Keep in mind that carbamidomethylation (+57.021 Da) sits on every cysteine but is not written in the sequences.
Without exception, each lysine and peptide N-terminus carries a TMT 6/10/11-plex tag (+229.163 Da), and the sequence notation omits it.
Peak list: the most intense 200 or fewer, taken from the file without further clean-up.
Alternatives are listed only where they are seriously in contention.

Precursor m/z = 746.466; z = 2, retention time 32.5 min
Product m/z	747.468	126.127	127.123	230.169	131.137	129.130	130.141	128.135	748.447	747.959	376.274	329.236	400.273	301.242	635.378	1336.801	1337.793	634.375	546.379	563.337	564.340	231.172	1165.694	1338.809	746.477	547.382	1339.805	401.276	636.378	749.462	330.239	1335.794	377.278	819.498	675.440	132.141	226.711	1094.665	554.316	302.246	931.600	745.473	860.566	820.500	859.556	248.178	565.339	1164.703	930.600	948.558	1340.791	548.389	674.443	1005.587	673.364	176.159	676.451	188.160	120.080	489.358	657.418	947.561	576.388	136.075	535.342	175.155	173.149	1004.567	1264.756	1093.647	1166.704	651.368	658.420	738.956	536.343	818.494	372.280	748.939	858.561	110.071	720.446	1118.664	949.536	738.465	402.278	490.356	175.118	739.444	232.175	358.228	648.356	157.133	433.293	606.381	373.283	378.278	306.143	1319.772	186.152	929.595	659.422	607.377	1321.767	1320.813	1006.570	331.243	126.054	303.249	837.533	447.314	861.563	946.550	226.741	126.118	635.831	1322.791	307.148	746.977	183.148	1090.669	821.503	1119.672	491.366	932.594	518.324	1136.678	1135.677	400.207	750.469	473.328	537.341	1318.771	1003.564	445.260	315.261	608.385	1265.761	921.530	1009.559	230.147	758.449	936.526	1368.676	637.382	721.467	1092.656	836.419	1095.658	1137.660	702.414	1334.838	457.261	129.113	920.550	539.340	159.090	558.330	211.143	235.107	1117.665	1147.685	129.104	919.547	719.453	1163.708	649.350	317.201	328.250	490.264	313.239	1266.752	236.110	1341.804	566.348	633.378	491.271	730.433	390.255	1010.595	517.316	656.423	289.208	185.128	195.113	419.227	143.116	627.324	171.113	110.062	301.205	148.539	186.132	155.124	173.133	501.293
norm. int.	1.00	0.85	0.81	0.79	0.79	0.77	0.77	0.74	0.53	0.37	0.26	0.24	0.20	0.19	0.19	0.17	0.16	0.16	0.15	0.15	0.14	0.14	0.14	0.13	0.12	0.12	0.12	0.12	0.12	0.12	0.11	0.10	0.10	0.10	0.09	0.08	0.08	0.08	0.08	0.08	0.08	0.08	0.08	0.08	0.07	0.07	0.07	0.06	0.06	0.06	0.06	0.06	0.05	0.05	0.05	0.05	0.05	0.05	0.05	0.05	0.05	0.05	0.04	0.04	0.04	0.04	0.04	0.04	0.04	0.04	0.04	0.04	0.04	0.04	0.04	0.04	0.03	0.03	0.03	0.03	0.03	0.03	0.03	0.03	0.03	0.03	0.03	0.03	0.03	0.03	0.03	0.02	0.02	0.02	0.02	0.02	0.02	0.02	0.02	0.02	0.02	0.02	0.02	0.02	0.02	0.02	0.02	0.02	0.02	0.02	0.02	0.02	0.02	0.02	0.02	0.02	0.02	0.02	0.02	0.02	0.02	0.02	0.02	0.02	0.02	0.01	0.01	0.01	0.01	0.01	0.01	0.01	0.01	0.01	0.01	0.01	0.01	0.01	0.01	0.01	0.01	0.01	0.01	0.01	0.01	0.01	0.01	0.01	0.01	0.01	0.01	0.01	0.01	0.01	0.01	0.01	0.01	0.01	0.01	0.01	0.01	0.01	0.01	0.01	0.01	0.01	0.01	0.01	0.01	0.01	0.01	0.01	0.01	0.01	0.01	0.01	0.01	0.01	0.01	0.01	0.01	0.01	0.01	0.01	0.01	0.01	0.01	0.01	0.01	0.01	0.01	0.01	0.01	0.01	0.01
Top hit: VAYALAQGLK (99%)
Elemental formula: C64[13C]8H120N14[15N]2O17
Bonds covered: 8 of 9
Protein match: Triosephosphate isomerase, cytosolic (CTIMC, P48491)
Annotation:
- 376.27: y1
- 489.36: y2
- 546.38: y3
- 674.44: y4
- 858.56: y6
- 929.60: y7
- 1092.66: y8
- 329.24: b1
- 400.27: b2
- 563.34: b3
- 634.38: b4
- 818.49: b6
- 946.55: b7
- 1003.56: b8
- 656.42: y4-H2O
- 301.24: a1
- 372.28: a2
- 535.34: a3
- 606.38: a4
- 306.14: AYA internal
- 419.23: AYAL internal
- 136.08: imm(Y)
- 230.17: whole tag
- 126.12: tag reporter
- 126.13: tag reporter
- 127.12: tag reporter
- 128.14: tag reporter
- 129.13: tag reporter
- 130.14: tag reporter
- 131.14: tag reporter
- 132.14: tag reporter isotope
- 231.17: whole tag isotope
- 232.18: whole tag 2nd isotope
- 302.25: a1 isotope
- 303.25: a1 2nd isotope
- 330.24: b1 isotope
- 331.24: b1 2nd isotope
- 377.28: y1 isotope
- 378.28: y1 2nd isotope
- 401.28: b2 isotope
- 402.28: b2 2nd isotope
- 490.36: y2 isotope
- 491.37: y2 2nd isotope

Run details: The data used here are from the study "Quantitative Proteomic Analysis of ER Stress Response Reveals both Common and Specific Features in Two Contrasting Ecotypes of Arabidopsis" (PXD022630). The sample material stems from Arabidopsis thaliana. Experimental condition: material: whole seedlings. Digestion enzyme: trypsin. Note that the data were acquired on Q Exactive with HCD fragmentation.